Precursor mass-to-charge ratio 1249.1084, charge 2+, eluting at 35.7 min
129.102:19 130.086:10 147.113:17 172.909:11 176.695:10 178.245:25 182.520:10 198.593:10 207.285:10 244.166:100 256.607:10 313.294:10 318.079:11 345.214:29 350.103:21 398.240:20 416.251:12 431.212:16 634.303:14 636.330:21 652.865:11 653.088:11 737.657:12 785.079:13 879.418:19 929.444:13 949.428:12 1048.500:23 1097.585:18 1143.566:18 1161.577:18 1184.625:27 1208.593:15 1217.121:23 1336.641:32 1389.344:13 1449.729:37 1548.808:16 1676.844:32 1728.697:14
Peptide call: unidentified

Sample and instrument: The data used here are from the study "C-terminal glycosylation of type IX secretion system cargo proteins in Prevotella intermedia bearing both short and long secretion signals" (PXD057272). The sample was prepared from Prevotella intermedia ATCC 25611 = DSM 20706. Digest: trypsin. Spectra were acquired on Orbitrap Fusion Lumos.